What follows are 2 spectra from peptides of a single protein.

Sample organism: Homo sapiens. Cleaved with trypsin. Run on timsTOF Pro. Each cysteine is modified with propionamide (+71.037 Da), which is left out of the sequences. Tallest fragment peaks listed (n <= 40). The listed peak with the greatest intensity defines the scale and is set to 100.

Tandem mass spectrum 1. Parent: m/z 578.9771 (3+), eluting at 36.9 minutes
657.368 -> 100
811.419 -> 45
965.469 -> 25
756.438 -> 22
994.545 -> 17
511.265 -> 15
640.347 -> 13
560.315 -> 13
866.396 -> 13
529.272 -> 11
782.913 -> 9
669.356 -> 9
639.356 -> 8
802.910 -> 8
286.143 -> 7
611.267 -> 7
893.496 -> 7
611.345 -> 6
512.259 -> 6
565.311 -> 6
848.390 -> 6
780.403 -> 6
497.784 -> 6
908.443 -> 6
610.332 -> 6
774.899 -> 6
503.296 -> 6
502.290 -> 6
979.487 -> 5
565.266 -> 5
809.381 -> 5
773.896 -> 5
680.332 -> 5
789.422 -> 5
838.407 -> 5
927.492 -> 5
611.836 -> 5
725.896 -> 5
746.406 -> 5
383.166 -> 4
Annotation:
mz,ion
503.30,y5
560.32,y6
657.37,y7
756.44,y8
893.50,y9
994.55,y10
611.35,y12++
782.91,y15++
811.42,y16++
286.14,b3
979.49,b9
640.35,y7-NH3
773.90,y15-H2O++
802.91,y16-NH3++
611.27,b6-NH3
383.17,PGGGN internal
511.27,PGGGNK internal
Best candidate: IGS(+27.99)LDNITHVPGGGNKK (85%)

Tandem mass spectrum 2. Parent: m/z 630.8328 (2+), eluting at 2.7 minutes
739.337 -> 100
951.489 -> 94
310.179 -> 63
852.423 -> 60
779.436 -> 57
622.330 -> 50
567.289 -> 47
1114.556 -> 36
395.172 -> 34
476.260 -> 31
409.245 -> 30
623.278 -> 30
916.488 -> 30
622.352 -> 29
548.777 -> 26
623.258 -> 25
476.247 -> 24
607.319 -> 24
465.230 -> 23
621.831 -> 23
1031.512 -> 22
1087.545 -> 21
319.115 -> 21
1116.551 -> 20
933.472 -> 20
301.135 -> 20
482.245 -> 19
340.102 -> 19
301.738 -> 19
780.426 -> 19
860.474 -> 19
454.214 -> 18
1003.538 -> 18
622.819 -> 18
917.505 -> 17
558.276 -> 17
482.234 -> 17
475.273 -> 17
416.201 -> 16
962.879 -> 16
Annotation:
mz,ion
310.18,y2
409.25,y3
779.44,y7
916.49,y8
1031.51,y9
482.23,b4
739.34,b7
852.42,b8
951.49,b9
476.25,b9++
1114.56,b10
558.28,y10-NH3++
933.47,b9-H2O
548.78,b10-H2O++
621.83,parent-H2O++
622.33,parent-NH3++
Best candidate: KTDHGAEIVYK (99%)

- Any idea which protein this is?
  Microtubule-associated protein tau (MAPT, P10636).

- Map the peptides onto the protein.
  IGSLDNITHVPGGGNKK (671-687), KTDHGAEIVYK (702-712).

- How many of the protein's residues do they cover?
  28 out of 758 residues (4%).